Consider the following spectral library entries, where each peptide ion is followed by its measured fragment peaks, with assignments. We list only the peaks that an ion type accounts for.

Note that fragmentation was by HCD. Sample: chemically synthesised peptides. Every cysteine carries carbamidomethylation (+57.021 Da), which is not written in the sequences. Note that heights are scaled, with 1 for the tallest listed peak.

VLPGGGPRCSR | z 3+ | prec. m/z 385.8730
{112.087, 0.14}(immonium R-17) {115.050, 0.05}(internal GG) {127.087, 0.14}(internal PG-28) {155.081, 0.18}(internal PG) {158.092, 0.08}(y1-17) {175.119, 0.32}(y1)
{185.165, 0.68}(a2) {212.102, 0.08}(internal PGG) {213.160, 0.09}(b2) {262.151, 0.07}(y2) {269.125, 0.06}(internal PGGG) {329.658, 0.13}(y5-17^2)
{358.169, 0.17}(y6-17^2) {395.192, 0.13}(y7^2) {415.191, 0.12}(y8-17^2) {422.182, 0.15}(y3) {423.703, 1.00}(y8^2) {463.226, 0.07}(y9-18^2)
{463.717, 0.21}(y9-17^2) {472.230, 0.87}(y9^2) {658.308, 0.12}(y5-17) {715.328, 0.09}(y6-17) {772.352, 0.15}(y7-17) {829.373, 0.57}(y8-17)
Posterior probability: 0.99